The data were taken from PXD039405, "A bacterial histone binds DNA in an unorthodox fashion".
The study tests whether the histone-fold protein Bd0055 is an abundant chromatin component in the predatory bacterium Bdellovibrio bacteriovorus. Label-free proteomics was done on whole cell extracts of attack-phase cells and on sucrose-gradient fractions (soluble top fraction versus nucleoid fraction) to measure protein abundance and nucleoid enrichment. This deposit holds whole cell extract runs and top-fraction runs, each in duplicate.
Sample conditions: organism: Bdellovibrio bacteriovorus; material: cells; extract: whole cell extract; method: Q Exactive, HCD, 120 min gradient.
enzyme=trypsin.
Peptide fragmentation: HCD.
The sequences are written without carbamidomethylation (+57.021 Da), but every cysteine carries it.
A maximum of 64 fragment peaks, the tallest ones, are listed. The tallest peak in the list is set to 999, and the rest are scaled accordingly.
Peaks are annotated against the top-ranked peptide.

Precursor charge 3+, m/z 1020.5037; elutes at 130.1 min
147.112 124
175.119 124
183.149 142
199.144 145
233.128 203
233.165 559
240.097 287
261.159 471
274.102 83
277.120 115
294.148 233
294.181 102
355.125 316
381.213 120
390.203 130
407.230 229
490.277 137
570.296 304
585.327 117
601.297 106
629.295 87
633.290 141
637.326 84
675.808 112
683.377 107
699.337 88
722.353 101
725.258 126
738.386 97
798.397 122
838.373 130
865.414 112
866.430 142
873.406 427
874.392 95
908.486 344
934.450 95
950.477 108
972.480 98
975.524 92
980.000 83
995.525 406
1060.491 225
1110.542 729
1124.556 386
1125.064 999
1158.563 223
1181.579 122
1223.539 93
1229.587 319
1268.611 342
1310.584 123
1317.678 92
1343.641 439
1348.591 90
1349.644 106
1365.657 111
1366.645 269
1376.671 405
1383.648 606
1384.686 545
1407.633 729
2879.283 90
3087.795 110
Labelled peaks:
175.119	y1
637.326	y5
738.386	y6
908.486	y8
995.525	y9
1110.542	y10
1181.579	y11
1268.611	y12
1383.648	y13
199.144	b2
585.327	b6
975.524	b9
1317.678	b12
1229.587	y22-17^2+
274.102	int. TGD
633.290	int. PYVDSA
Peptide matches: {"VVLTGDVYQIDNPYVDSAN(deam)SGLTYAVER": 0.90}
PTMs: deamidation on N19
Chemical formula: C135H207N33O48
Precursor error: +4.0 ppm
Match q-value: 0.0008
Observed mass: 3058.489 Da